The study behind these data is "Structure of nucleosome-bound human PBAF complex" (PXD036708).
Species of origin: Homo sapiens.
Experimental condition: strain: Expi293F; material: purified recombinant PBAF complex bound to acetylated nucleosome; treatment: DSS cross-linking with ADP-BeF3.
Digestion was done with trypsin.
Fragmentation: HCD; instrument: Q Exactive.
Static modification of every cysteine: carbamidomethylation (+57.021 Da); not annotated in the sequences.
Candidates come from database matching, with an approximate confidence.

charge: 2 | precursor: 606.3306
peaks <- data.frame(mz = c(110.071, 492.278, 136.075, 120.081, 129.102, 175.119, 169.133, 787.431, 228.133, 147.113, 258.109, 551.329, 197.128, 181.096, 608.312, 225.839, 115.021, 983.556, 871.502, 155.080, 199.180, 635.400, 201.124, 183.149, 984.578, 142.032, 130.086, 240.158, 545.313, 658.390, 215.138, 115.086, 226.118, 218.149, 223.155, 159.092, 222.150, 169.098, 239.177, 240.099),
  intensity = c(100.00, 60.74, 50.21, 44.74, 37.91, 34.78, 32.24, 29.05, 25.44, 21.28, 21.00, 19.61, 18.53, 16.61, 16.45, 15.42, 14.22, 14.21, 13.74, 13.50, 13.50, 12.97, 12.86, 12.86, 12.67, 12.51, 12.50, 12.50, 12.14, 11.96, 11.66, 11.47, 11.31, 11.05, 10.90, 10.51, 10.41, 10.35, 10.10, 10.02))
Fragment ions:
175.119 → y1
545.313 → y4
658.390 → y5
787.431 → y6
983.556 → y8
492.278 → y8²⁺
201.124 → a2
Proposed peptides:
* LDPVEILQER (firm)
Monoisotopic mass: 1210.6558 Da; Intensity explained: 21%; Neutral mass: 1210.647 Da